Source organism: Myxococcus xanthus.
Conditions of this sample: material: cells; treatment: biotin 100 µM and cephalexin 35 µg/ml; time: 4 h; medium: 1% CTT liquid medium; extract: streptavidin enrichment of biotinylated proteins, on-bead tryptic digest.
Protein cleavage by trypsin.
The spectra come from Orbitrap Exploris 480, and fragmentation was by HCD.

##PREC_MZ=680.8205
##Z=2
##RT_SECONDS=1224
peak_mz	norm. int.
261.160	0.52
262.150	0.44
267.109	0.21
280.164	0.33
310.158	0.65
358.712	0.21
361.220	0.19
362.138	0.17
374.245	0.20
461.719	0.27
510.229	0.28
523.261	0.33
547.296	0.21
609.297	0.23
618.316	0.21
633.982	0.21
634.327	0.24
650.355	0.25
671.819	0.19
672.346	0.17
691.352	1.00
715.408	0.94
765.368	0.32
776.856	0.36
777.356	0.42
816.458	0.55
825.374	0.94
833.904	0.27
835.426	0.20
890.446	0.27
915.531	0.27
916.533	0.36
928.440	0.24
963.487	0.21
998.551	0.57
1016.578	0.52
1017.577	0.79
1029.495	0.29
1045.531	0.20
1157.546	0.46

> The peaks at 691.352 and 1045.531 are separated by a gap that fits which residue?
Subtraction gives 354.179, which matches the residue mass of lysine (K) with biotinylation (354.173).

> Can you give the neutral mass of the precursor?
It is 1359.626 Da, since (m/z − 1.00728) × 2 gives that value.

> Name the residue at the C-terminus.
Arginine (R)

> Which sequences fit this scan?
DAEK[Biotin]GSWVSR (prob. 0.90)

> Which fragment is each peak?
y6 691.352
y8-NH3 1157.546
y2 262.150
y7 2+ 523.261
y5 634.327
y4 547.296
y7 1045.531
p-H2O 2+ 671.819
y3 361.220

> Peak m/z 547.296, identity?
That's y4 at m/z 547.296, in other words the last 4 residues (WVSR), charge 1+.